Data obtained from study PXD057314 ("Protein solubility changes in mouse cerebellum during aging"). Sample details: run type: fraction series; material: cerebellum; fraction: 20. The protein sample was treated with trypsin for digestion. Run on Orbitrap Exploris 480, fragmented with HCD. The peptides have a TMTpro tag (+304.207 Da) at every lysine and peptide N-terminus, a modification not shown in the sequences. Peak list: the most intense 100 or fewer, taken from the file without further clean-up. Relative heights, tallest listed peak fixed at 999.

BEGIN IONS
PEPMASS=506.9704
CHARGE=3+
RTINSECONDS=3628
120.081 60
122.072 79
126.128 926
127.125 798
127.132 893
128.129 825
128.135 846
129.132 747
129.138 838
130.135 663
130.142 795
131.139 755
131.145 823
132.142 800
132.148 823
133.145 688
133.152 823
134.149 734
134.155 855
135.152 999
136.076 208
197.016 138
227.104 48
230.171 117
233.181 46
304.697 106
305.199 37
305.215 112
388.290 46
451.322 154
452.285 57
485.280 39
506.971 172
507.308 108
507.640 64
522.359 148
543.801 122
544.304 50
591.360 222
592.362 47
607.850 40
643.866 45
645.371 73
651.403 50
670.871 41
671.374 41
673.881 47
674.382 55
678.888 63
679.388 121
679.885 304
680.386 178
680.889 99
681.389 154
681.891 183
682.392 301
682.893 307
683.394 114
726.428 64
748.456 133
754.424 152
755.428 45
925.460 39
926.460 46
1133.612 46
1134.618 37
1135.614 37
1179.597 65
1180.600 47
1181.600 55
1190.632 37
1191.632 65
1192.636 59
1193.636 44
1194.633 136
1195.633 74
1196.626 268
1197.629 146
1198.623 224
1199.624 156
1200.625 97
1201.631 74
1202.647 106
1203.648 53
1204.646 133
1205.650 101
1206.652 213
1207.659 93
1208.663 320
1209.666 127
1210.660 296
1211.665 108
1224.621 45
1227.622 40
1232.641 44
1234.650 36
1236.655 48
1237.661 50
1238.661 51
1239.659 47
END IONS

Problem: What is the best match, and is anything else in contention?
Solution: FRYPEAK, probability 99%

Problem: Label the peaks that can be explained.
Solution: tag reporter 135.152; tag reporter 126.128; tag reporter 127.132; tag reporter 134.155; tag reporter 128.135; tag reporter 129.138; tag reporter 128.129; tag reporter 132.148; tag reporter 131.145; tag reporter 133.152; tag reporter 132.142; tag reporter 127.125; tag reporter 130.142; tag reporter 131.139; tag reporter 129.132; tag reporter 134.149; tag reporter 133.145; tag reporter 130.135; b2-NH3+ 591.360; imm Y 136.076; prec+++ 506.971; y1+ 451.322; b3-NH3+ 754.424; y2+ 522.359; y4+ 748.456; tag ion 305.215; prec+++ iso1 507.308; b2++ 304.697; prec+++ iso2 507.640; imm F 120.081; b1+ 452.285; y3+ 651.403; b2-NH3+ iso1 592.362; b3-NH3+ iso1 755.428; b2++ iso1 305.199

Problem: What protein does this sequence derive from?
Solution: Transmembrane protein 145 (Tmem145, Q8C4U2), residues 61 to 67.

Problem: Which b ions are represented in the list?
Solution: b1 and b2.

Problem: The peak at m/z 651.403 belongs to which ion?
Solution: Identity of m/z 651.403: y3+ - the last 3 residues (EAK), charge 1+.